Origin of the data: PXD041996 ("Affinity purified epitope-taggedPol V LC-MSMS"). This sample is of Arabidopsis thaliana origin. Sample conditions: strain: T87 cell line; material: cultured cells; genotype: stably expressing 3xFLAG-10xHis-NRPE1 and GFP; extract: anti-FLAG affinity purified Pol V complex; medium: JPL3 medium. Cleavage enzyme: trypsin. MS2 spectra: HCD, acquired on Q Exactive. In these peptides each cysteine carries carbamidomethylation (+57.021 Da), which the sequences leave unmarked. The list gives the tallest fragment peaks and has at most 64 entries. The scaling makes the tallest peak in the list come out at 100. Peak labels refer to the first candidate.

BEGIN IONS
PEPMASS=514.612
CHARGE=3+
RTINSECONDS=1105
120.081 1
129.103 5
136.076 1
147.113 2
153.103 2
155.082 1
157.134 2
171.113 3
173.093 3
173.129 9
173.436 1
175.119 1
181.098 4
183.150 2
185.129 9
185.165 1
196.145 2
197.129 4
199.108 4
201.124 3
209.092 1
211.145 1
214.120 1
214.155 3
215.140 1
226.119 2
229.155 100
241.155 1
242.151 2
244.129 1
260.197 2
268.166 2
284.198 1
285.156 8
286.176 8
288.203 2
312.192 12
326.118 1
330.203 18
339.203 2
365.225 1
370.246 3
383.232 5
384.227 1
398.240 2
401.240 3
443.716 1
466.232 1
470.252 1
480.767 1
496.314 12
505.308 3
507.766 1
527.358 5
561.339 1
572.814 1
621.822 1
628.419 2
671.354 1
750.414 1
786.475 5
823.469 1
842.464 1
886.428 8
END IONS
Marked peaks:
173.129,a2
175.119,y1
201.124,b2
288.203,y2
443.716,y7^2
507.766,y8^2
621.822,y10^2
671.354,y11^2
886.428,y7
Interpretation: SLVLDKPEQDELR
Probability: 90%
Not ruled out: none in contention
Mods: none; Elemental formula: C66H112N18O24; Bond coverage: 6 of 12; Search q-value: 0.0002; Residues the ladder does not order: S1-L2, L4-D5, P7-E11